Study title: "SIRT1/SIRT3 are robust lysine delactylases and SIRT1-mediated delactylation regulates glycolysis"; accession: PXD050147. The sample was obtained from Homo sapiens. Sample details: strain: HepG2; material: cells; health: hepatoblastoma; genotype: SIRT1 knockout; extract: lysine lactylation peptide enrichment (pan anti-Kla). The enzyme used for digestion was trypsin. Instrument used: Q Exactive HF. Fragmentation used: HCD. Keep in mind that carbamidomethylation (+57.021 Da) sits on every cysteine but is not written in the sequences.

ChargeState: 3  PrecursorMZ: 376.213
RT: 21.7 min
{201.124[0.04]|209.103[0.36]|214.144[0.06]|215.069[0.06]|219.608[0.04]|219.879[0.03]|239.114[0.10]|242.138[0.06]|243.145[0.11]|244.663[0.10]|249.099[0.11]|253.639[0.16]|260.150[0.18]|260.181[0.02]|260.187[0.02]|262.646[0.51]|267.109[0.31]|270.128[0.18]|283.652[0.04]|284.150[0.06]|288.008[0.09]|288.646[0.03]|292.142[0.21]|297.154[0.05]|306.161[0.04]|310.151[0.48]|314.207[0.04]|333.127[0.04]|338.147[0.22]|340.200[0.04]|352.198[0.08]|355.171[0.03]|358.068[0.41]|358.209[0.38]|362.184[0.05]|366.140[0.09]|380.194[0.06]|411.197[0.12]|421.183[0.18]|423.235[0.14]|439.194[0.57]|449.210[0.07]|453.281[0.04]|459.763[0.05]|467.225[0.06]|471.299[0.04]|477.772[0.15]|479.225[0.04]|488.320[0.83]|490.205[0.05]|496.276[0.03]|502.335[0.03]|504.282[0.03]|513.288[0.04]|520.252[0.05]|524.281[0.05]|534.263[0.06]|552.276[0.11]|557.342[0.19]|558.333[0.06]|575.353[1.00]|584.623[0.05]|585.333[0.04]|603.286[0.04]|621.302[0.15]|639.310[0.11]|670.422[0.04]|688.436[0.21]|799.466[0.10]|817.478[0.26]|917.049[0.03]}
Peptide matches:
1. TAHEISLK(lac)R	probable, 90%
Modifications: lactylation on K8
Matched intensity: 68%
Protein's organism: Homo sapiens
Measured neutral mass: 1125.617 Da
Fragment ions:
201.124	int(IS)
209.103	int(AH)
239.114	int(HE-CO)
244.663	y3++
249.099	int(HE-H2O)
267.109	int(HE)
292.142	b3-H2O
310.151	b3
314.207	int(LK(lac))
338.147	int(AHE)
358.209	y2-NH3
362.184	int(HEI-H2O)
380.194	int(HEI)
411.197	a4
421.183	b4-H2O
439.194	b4
467.225	int(HEIS)
477.772	y7++
488.320	y3
504.282	y8-H2O++
513.288	y8++
524.281	a5
534.263	b5-H2O
552.276	b5
557.342	y4-H2O
575.353	y4
621.302	b6-H2O
639.310	b6
670.422	y5-H2O
688.436	y5
799.466	y6-H2O
817.478	y6